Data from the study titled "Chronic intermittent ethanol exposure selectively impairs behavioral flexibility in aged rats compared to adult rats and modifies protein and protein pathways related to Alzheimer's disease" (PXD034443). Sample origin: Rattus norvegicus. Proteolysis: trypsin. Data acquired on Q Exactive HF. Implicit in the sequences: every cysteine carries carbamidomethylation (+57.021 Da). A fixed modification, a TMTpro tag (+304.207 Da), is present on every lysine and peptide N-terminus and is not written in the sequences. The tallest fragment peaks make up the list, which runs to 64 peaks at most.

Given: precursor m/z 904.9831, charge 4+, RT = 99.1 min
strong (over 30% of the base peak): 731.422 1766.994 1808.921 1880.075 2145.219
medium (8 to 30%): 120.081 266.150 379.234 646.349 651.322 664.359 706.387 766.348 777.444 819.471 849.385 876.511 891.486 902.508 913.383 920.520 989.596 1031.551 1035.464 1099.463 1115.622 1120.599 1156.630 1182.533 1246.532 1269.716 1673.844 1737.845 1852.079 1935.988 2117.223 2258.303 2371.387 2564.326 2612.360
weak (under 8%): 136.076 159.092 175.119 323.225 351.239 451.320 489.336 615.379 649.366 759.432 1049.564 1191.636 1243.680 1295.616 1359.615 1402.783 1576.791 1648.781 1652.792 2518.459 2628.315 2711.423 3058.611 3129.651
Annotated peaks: 120.081 immonium F | 159.092 immonium W | 175.119 y1 | 266.150 int(PPA) | 379.234 int(LPPA) | 646.349 b4-H2O | 651.322 y5 | 664.359 b4 | 759.432 b5-H2O | 766.348 y6 | 777.444 b5 | 849.385 y7-CH4SO | 876.511 b6 | 913.383 y7 | 989.596 b7 | 1035.464 y8-CH4SO | 1099.463 y8 | 1182.533 y9-CH4SO | 1246.532 y9 | 1295.616 y10-CH4SO | 1359.615 y10 | 1402.783 b10 | 1576.791 y13-CH4SO | 1673.844 y14-CH4SO | 1737.845 y14 | 1766.994 b14 | 1852.079 a15 | 1880.075 b15 | 2117.223 a18 | 2145.219 b18 | 2258.303 b19 | 2371.387 b20 | 2518.459 b21 | 2564.326 y22-CH4SO | 2628.315 y22
Best hit: SGQSLVLPCRPPIGLPPAIIFWM(+15.99)DNSFQR 0.99
Mods: oxidation on M23 | Chemical formula: C159[13C]7H259N41[15N]2O43S2 | Error: +0.4 ppm | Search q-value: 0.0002 | Observed mass: 3615.903 Da